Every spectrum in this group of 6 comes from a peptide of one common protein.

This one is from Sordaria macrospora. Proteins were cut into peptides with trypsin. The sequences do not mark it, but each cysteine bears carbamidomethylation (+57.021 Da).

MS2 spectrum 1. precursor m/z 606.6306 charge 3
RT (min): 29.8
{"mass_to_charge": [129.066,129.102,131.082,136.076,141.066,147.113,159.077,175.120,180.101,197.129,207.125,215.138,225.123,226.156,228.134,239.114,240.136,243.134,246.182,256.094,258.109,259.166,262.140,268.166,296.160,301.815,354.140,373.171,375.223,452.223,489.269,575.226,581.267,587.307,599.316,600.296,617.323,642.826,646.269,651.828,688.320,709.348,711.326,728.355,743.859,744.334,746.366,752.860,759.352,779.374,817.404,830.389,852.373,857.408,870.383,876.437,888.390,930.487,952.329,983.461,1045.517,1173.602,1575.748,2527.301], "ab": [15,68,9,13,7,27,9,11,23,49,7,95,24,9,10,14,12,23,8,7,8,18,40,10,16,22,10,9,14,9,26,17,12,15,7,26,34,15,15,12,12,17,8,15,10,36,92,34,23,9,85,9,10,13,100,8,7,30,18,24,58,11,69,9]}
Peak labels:
147.113,y1
262.140,y2
375.223,y3
489.269,y4
617.323,y5
746.366,y6
817.404,y7
930.487,y8
1045.517,y9
1173.602,y10
587.307,y10++
651.828,y11++
709.348,y12++
752.860,y13++
1575.748,y14
243.134,b2
888.390,b8
129.102,y1-H2O
599.316,y5-H2O
600.296,y5-NH3
728.355,y6-H2O
642.826,y11-H2O++
743.859,y13-H2O++
779.374,y14-H2O++
225.123,b2-H2O
296.160,b3-H2O
870.383,b8-H2O
983.461,b9-H2O
215.138,a2
131.082,AS-CO internal
141.066,AS-H2O internal
159.077,AS internal
228.134,NI internal
258.109,EQ internal
373.171,DEK internal
Likeliest peptide: ELASDEKDLAEQNIDK 0.99

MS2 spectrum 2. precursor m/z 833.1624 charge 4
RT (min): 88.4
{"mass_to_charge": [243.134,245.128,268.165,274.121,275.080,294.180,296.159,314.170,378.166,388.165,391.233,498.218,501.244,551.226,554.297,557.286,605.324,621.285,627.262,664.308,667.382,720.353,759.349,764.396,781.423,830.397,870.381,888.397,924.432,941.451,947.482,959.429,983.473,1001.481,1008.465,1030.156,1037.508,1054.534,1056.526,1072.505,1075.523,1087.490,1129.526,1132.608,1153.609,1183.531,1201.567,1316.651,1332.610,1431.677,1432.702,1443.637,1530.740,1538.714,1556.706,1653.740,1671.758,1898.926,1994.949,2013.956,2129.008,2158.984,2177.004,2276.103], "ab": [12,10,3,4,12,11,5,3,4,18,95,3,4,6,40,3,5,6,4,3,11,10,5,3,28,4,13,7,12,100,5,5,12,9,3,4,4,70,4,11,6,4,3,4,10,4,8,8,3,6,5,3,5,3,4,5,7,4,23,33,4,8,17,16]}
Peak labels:
294.180,y2
391.233,y3
554.297,y4
667.382,y5
781.423,y6
941.451,y7
1054.534,y8
1153.609,y9
1316.651,y10
1431.677,y11
1530.740,y12
243.134,b2
314.170,b3
888.397,b8
1001.481,b9
501.244,b9++
1072.505,b10
1201.567,b11
1443.637,b13
1671.758,b15
1898.926,b17
2013.956,b18
2177.004,b19
2276.103,b20
764.396,y6-NH3
924.432,y7-NH3
1037.508,y8-NH3
1056.526,y17-NH3++
296.159,b3-H2O
498.218,b5-H2O
627.262,b6-H2O
870.381,b8-H2O
983.473,b9-H2O
1183.531,b11-H2O
1538.714,b14-H2O
1653.740,b15-H2O
2158.984,b19-H2O
1129.526,b20-H2O++
245.128,PF internal
274.121,IC internal
275.080,CN internal
378.166,VDY internal
388.165,ICN internal
551.226,CNLY internal
Likeliest peptide: ELASDEKDLAEQNIDKVDYVICNLYPFK 0.99

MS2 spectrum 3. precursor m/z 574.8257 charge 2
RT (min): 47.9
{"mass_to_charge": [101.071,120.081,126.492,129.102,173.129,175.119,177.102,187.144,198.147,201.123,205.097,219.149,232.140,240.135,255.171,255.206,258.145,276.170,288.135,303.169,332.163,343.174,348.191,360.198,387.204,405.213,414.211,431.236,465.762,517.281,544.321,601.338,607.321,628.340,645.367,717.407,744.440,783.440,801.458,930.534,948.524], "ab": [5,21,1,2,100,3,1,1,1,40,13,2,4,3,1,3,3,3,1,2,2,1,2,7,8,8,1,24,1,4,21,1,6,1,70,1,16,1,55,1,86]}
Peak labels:
175.119,y1
232.140,y2
360.198,y3
431.236,y4
544.321,y5
645.367,y6
744.440,y7
801.458,y8
948.524,y9
201.123,b2
348.191,b3
405.213,b4
343.174,y3-NH3
414.211,y4-NH3
628.340,y6-NH3
783.440,y8-H2O
465.762,y9-H2O++
387.204,b4-H2O
173.129,a2
177.102,FG-CO internal
205.097,FG internal
240.135,GVT-H2O internal
258.145,GVT internal
101.071,immonium Q
120.081,immonium F
Likeliest peptide: TVFGVTLAQGR 0.99

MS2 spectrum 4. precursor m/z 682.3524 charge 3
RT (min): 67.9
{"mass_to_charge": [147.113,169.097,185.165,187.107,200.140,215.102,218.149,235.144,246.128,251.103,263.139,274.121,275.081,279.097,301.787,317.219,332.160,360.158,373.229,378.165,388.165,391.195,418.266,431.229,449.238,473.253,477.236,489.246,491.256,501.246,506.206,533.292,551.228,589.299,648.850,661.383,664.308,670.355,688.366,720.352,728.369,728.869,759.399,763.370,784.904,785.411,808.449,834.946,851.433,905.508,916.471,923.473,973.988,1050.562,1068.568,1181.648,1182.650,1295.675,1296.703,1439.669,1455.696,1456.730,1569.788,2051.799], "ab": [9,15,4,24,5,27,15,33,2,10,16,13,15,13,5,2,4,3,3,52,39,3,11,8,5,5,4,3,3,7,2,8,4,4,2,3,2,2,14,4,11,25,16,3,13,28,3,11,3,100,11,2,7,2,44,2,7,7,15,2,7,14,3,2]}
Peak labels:
147.113,y1
218.149,y2
317.219,y3
418.266,y4
533.292,y5
661.383,y6
808.449,y7
905.508,y8
1068.568,y9
1181.648,y10
1295.675,y11
728.369,y12++
784.904,y13++
215.102,b2
378.165,b3
477.236,b4
200.140,y2-H2O
1050.562,y9-H2O
360.158,b3-H2O
187.107,a2
449.238,a4
235.144,YV-CO internal
246.128,IC-CO internal
251.103,DY-CO internal
263.139,YV internal
274.121,IC internal
275.081,CN internal
279.097,DY internal
388.165,ICN internal
391.195,NLY internal
501.246,ICNL internal
551.228,CNLY internal
589.299,PFKDT internal
688.366,PFKDTV internal
Likeliest peptide: VDYVICNLYPFKDTVAK 0.99

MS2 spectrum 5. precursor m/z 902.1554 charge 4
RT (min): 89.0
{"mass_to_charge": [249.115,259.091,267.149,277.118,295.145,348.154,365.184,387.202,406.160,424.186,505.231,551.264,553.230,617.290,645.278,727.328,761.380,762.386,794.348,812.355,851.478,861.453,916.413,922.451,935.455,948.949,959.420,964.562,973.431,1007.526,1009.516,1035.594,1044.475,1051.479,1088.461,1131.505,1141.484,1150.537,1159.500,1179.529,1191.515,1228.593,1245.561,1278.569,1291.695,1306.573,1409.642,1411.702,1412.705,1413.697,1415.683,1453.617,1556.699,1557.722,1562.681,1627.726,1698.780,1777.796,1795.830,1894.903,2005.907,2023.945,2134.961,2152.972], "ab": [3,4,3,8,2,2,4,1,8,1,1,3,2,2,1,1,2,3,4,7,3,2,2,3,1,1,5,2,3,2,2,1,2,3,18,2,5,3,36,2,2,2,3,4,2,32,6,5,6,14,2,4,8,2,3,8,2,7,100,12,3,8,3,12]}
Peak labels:
365.184,y3
551.264,y4
794.348,y6
922.451,y7
1051.479,y8
1179.529,y9
1409.642,y11
1556.699,y12
1627.726,y13
1698.780,y14
1795.830,y15
1894.903,y16
2023.945,y17
2152.972,y18
1150.537,y19++
812.355,b7
959.420,b8
1088.461,b9
1159.500,b10
1306.573,b11
1453.617,b12
727.328,b12++
348.154,y3-NH3
1777.796,y15-H2O
2005.907,y17-H2O
2134.961,y18-H2O
1141.484,b10-H2O
645.278,b11-NH3++
1131.505,a10
1278.569,a11
259.091,EE internal
267.149,FF-CO internal
277.118,FE internal
295.145,FF internal
387.202,PAAF internal
406.160,FEE internal
424.186,FFE internal
505.231,FEEV internal
553.230,FFEE internal
617.290,PAAFTE internal
Likeliest peptide: DGPEREQFEAFFEEVPAAFTEQEKNEWMSK 0.90

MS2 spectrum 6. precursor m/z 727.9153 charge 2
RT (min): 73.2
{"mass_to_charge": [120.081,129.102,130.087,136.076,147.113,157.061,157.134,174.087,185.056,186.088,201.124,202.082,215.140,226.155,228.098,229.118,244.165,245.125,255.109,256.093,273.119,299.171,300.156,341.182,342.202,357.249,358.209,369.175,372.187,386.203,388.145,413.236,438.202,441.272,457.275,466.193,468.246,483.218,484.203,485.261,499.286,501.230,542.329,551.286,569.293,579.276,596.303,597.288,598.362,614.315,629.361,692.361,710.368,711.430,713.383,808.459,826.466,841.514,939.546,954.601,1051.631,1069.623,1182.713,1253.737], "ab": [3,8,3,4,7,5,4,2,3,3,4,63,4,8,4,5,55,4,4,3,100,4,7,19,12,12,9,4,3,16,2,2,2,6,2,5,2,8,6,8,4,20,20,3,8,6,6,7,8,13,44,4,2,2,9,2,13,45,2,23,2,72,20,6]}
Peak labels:
147.113,y1
244.165,y2
357.249,y3
542.329,y5
629.361,y6
841.514,y8
954.601,y9
1069.623,y10
1182.713,y11
1253.737,y12
202.082,b2
273.119,b3
386.203,b4
501.230,b5
614.315,b6
826.466,b8
129.102,y1-H2O
130.087,y1-NH3
226.155,y2-H2O
185.056,b2-NH3
255.109,b3-H2O
256.093,b3-NH3
369.175,b4-NH3
483.218,b5-H2O
484.203,b5-NH3
596.303,b6-H2O
597.288,b6-NH3
710.368,b7-NH3
808.459,b8-H2O
174.087,a2
245.125,a3
358.209,a4
186.088,NA internal
201.124,ID-CO internal
229.118,ID internal
299.171,NAI internal
300.156,AID internal
342.202,IDL internal
372.187,VSGQ internal
413.236,AIDL internal
441.272,DLLV internal
Likeliest peptide: SNAIDLLVSGQLPK 0.99

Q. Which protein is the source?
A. MGS-like domain-containing protein (SMACR_05730, A0A8S8ZBR0).

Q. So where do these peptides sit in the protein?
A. ELASDEKDLAEQNIDK (81-96), ELASDEKDLAEQNIDKVDYVICNLYPFK (81-108), VDYVICNLYPFKDTVAK (97-113), TVFGVTLAQGR (380-390), SNAIDLLVSGQLPK (489-502), DGPEREQFEAFFEEVPAAFTEQEKNEWMSK (503-532).

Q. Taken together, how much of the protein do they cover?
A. Coverage by residue: 88 of 594 (15%).